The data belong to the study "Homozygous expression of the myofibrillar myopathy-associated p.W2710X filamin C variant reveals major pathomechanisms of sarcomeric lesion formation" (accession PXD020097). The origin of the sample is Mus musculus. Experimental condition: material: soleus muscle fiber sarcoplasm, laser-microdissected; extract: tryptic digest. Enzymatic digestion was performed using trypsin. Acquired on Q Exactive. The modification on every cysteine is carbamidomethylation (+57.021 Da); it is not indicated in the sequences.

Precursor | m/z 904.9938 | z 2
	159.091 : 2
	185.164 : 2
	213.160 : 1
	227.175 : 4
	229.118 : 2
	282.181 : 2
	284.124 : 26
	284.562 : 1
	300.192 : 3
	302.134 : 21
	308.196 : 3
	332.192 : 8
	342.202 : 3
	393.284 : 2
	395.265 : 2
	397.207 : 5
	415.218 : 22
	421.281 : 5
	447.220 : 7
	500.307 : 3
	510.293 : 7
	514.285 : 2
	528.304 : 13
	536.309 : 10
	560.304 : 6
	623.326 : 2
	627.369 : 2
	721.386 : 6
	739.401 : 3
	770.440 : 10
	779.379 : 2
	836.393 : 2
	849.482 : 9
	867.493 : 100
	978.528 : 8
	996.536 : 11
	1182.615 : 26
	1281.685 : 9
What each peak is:
ion	m/z
y4	332.192
y5	447.220
y6	560.304
y8	770.440
y9	867.493
y10	996.536
y11	1182.615
y12	1281.685
b3	302.134
b4	415.218
b5	528.304
b6	627.369
y9-H2O	849.482
y10-H2O	978.528
b3-H2O	284.124
b4-H2O	397.207
b5-H2O	510.293
a5	500.307
internal VL-CO	185.164
internal VL	213.160
internal LL	227.175
internal ID	229.118
internal SVL-H2O	282.181
internal SVL	300.192
internal PPI	308.196
internal IID	342.202
internal PPII	421.281
internal PPIID	536.309
imm. W	159.091
Assignment: DSVLLVWEPPIIDGGAK
Confidence in the match: secure, 99%
Calculated monoisotopic mass: 1807.9720 Da
Explained intensity: 94%
Backbone bonds with an ion: 10 of 16
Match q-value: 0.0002
Neutral mass: 1807.973 Da
Stretches of unproven order: D1-V3, P10-I11, G14-K17